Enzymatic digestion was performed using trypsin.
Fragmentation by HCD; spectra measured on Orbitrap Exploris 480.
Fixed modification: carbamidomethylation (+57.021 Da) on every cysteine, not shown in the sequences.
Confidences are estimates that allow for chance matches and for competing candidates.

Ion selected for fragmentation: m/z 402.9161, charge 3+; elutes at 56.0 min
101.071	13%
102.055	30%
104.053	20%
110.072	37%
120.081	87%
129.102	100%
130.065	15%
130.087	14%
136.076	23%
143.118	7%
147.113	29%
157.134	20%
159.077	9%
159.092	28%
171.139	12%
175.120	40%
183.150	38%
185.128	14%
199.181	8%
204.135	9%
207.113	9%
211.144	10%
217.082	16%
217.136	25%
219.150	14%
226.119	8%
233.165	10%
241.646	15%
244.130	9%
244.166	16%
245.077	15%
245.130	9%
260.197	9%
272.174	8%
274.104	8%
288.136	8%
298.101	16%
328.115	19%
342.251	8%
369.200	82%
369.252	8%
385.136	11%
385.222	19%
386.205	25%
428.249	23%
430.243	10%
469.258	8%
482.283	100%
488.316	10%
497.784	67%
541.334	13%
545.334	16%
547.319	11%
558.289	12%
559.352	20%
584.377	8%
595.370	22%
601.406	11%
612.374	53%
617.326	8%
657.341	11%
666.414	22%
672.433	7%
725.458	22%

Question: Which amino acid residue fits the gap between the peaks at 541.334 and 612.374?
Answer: Gap 71.040: alanine (A), residue mass 71.037.

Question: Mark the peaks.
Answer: 482.283 -> y4 | 369.200 -> y3 | 612.374 -> b6 | 175.120 -> y1 | 110.072 -> H immonium | 428.249 -> b4 | 595.370 -> y5 | 725.458 -> b7 | 666.414 -> y6 | 241.646 -> y4 2+ | 541.334 -> b5 | 244.130 -> b2 | 369.252 -> int AIIA | 584.377 -> a6 | 226.119 -> b2-H2O

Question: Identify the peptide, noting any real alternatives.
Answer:
1. DKAIIAILGHR [98%]

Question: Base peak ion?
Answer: m/z 482.283 is identified as y4, representing the last 4 residues (LGHR), charge 1+.

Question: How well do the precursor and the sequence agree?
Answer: A theoretical m/z of 402.9154 puts the error at +1.7 ppm.

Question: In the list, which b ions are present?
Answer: b2, b4, b5, b6 and b7.